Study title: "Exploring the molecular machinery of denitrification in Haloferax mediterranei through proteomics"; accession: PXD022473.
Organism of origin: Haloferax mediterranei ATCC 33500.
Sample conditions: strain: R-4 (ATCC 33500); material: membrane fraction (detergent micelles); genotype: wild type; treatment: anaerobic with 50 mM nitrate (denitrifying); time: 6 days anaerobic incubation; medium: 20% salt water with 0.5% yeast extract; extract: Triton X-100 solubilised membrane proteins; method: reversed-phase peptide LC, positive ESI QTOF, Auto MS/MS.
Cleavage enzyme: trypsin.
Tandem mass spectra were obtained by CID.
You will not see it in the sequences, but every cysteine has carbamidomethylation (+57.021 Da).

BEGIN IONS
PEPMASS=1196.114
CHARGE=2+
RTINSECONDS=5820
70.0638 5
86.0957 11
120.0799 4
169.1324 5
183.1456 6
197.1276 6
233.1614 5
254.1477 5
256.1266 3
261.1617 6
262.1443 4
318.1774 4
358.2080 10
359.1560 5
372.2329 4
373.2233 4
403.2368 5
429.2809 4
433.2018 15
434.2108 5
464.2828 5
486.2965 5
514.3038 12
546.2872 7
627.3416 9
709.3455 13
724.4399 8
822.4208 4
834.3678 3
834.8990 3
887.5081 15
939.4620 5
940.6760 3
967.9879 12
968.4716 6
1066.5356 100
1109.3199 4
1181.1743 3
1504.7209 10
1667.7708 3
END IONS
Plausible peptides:
1. FLPVGPIYPDNDQLIYIGNDK 0.99
Bonds covered: 11 of 20
Observed mass: 2390.213 Da
Residues whose order the peaks leave open: F1-L2, P6-I7, P9-L14, G18-N19, D20-K21
Assigned peaks: {"262.1443": "y2 +DK", "433.2018": "y4 +GN", "546.2872": "y5 +I", "709.3455": "y6 +Y", "822.4208": "y7 +I", "1504.7209": "y13", "1667.7708": "y14 +Y", "939.4620": "y16²⁺ +PI", "967.9879": "y17²⁺ +G", "261.1617": "b2 +FL", "358.2080": "b3 +P", "514.3038": "b5 +VG", "724.4399": "b7 +PI", "887.5081": "b8 +Y", "359.1560": "y3-NH3", "233.1614": "a2", "169.1324": "internal PV-CO", "197.1276": "internal PV", "254.1477": "internal PVG", "464.2828": "internal PVGPI", "70.0638": "P immonium", "86.0957": "L/I immonium", "120.0799": "F immonium"}